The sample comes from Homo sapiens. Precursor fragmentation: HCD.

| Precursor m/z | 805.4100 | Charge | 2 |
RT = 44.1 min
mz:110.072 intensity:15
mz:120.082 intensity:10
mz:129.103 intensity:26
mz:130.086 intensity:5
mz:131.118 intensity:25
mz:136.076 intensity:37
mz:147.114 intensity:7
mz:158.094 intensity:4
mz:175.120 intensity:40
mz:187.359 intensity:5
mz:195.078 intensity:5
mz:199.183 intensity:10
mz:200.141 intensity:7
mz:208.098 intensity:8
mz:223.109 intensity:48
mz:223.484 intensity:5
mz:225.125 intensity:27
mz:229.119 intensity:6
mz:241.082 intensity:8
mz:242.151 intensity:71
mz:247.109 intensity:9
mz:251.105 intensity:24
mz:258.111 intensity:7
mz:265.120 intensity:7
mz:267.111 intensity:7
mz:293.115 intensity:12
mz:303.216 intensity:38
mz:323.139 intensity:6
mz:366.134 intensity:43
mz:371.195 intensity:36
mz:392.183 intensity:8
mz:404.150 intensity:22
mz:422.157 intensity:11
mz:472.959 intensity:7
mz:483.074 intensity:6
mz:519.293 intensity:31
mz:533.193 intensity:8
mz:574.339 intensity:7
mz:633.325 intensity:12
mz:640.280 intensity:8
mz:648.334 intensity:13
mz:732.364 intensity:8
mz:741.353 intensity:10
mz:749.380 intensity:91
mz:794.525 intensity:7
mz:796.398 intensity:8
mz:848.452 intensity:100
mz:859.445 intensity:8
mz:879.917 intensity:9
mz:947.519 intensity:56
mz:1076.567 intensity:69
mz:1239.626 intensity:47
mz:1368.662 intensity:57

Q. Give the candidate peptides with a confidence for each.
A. LQEYEVVTESEKR 99%

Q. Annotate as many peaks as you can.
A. 136.076 is imm Y, 158.094 is y1-NH3, 175.120 is y1, 225.125 is b2-NH3, 229.119 is EV internal, 242.151 is b2, 258.111 is QE internal, 265.120 is EY-CO internal, 293.115 is EY internal, 303.216 is y2, 371.195 is b3, 392.183 is YEV internal, 404.150 is EYE-H2O internal, 422.157 is EYE internal, 519.293 is y4, 648.334 is y5, 732.364 is y6-NH3, 749.380 is y6, 796.398 is precursor-H2O²⁺, 848.452 is y7, 947.519 is y8, 1076.567 is y9, 1239.626 is y10, 1368.662 is y11

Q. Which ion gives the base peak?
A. The m/z 848.452 peak is y7, meaning the last 7 residues (VTESEKR), charge 1+.